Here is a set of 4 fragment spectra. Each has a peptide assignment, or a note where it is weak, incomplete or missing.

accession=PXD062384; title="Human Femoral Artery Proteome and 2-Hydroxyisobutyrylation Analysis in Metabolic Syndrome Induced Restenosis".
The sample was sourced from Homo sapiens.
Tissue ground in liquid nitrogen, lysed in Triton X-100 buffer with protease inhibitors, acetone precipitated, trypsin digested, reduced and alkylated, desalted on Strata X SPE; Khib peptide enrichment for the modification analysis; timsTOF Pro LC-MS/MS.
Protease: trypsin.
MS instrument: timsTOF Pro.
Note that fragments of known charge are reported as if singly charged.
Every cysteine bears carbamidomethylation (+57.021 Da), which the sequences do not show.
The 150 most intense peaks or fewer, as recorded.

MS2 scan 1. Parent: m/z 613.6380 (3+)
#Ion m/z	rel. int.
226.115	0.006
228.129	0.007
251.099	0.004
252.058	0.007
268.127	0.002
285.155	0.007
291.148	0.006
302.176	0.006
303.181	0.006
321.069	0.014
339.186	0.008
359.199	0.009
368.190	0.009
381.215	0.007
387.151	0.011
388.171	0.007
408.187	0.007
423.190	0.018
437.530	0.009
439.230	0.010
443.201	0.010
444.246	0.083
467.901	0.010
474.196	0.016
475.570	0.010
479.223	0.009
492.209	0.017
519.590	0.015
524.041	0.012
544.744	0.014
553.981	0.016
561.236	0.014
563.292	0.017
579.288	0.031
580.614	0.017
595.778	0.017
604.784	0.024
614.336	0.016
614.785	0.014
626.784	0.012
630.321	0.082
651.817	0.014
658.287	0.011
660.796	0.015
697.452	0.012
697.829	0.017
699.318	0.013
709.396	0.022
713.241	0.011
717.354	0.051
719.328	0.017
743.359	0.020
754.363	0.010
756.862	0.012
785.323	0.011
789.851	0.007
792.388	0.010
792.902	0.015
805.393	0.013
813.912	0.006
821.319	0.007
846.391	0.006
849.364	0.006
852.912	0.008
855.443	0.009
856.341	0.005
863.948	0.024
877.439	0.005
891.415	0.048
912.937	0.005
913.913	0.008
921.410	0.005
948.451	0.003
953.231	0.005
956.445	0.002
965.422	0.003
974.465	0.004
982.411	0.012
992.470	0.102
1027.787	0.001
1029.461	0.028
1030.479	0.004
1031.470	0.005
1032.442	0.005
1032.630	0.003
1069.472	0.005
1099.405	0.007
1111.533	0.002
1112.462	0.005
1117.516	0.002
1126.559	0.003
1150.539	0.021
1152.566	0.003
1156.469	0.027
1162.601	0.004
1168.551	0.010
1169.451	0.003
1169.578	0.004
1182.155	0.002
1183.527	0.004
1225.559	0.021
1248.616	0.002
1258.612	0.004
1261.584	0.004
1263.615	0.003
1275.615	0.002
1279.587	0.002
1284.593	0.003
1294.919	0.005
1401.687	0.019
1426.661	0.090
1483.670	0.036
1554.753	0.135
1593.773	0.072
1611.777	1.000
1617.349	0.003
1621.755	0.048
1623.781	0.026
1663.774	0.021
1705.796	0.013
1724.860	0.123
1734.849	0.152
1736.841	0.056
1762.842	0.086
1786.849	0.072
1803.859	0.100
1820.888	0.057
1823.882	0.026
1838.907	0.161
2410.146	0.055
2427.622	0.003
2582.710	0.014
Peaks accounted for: none made
What it could be: none found
Precursor neutral mass: 1837.892 Da

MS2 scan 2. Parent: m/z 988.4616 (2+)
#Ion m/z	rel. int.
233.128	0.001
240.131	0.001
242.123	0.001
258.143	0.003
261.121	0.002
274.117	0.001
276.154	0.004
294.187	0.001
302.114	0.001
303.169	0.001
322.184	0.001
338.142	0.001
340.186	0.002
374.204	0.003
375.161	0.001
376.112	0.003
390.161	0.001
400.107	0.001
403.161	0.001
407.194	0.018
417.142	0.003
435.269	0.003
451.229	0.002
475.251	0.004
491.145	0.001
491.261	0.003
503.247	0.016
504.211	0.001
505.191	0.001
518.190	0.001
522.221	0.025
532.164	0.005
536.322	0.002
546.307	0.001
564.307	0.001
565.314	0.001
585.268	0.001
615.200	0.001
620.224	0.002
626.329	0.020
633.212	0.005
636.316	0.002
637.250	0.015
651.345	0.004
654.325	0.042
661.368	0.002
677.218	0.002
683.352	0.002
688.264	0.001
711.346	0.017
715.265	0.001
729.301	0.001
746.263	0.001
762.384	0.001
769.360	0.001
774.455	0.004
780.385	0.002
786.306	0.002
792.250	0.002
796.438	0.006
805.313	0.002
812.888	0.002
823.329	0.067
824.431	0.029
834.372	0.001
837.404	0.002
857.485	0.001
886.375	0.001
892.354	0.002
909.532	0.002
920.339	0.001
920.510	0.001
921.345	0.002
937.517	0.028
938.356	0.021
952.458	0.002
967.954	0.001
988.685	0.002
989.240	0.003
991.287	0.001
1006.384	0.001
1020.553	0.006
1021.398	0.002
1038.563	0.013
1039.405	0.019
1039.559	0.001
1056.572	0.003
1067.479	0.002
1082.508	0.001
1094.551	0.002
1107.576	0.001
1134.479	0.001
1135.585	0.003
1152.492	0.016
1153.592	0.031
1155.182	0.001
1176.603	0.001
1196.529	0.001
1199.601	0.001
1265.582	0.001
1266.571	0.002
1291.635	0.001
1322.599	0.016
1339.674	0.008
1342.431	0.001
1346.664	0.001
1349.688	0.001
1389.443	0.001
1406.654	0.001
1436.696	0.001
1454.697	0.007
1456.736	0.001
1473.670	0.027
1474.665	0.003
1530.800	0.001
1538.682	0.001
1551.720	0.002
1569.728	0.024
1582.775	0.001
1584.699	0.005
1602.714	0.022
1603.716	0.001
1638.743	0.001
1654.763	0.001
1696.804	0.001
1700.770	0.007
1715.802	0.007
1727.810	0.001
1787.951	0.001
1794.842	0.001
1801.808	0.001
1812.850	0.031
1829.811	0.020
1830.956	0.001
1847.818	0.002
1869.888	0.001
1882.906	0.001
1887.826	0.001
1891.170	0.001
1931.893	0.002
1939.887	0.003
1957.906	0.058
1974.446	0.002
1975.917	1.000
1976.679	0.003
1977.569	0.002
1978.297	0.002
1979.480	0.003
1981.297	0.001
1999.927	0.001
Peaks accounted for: none made
What it could be: not identified
Precursor neutral mass: 1974.909 Da

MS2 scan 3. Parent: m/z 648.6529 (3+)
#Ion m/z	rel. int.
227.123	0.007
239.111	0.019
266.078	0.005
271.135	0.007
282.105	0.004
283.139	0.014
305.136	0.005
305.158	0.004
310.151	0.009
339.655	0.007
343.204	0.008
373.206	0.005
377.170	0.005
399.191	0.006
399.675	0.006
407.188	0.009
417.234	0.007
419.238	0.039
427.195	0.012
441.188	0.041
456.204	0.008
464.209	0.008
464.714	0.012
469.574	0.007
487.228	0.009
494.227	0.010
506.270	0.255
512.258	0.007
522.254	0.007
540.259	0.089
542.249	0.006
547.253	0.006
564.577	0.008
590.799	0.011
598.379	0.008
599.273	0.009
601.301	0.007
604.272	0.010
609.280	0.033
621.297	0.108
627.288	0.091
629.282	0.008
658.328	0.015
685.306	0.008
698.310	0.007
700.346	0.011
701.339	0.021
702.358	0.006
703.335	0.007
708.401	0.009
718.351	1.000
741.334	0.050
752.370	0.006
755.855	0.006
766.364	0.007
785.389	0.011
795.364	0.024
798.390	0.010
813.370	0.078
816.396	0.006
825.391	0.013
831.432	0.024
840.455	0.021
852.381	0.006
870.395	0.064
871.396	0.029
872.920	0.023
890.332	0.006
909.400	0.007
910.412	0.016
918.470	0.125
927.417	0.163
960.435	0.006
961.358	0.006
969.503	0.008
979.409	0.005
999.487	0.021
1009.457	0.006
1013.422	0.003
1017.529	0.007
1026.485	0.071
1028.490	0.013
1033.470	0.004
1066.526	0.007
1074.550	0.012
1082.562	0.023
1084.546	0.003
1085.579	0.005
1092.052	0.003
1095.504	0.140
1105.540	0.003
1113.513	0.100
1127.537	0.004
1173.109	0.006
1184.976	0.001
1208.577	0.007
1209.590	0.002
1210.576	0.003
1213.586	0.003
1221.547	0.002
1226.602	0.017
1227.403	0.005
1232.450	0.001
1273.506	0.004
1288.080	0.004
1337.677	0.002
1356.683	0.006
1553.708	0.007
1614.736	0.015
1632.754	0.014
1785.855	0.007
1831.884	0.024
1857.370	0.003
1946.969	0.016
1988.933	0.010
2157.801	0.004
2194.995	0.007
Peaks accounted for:
y3 +PFR: 419.24
y4 +S: 506.27
y13++: 702.36
b2 +HT: 239.11
b3 +A: 310.15
b4 +M: 441.19
b5 +V: 540.26
b6 +S: 627.29
b7 +W: 813.37
b7++: 407.19
b8 +G: 870.40
b9 +G: 927.42
b9++: 464.21
b10 +V: 1026.49
b11 +S: 1113.51
b12 +I: 1226.60
y2-NH3: 305.16
y6-NH3: 700.35
b5-H2O: 522.25
b6-H2O: 609.28
b7-H2O: 795.36
b8-H2O: 852.38
b9-H2O: 909.40
b11-H2O: 1095.50
b12-H2O: 1208.58
b9++ isotope: 464.71
b8 isotope: 871.40
b12-H2O isotope: 1209.59
What it could be:
1. HTAMVSWGGVSIPNSPFR picked at isotope +1 (confidence 0.90)
Molecular formula: C87H131N25O24S
Explained intensity: 40%
Precursor neutral mass: 1942.937 Da (M+1 peak)

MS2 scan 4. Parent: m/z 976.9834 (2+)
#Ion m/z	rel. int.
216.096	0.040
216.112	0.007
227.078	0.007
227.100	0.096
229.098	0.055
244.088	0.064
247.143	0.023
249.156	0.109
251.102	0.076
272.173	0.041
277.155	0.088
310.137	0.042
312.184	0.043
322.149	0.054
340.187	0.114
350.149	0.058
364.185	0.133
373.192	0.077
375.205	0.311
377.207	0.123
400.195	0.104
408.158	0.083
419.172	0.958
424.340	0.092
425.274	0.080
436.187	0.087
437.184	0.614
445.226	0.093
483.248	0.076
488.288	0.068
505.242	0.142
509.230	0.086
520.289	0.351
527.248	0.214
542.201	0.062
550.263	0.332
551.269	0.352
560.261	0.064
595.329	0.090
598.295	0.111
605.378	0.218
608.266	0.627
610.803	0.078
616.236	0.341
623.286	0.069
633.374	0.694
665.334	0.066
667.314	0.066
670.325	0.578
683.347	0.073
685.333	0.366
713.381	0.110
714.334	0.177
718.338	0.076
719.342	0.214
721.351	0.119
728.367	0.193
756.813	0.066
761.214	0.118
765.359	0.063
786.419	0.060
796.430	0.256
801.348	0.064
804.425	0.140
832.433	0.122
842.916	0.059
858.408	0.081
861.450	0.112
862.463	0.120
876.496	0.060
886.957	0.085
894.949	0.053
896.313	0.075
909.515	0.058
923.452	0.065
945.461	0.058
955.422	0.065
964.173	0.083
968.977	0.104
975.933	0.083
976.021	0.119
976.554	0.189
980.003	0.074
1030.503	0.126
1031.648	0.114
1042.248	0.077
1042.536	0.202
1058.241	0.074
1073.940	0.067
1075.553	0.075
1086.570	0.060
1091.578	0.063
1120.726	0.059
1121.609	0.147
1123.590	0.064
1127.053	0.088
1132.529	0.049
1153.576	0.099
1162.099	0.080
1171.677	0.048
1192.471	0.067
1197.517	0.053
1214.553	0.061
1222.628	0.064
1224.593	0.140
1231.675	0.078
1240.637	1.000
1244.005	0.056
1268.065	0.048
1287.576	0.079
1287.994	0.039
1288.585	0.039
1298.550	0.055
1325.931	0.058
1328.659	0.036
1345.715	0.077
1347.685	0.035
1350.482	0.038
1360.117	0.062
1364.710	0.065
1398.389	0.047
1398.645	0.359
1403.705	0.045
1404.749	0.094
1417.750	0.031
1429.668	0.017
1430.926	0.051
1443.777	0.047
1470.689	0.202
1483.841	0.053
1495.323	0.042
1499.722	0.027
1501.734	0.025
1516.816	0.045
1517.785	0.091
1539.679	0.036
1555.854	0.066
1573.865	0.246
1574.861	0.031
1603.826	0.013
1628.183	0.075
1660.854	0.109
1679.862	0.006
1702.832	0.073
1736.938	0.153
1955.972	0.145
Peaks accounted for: none made
What it could be: not identified
Precursor neutral mass: 1951.952 Da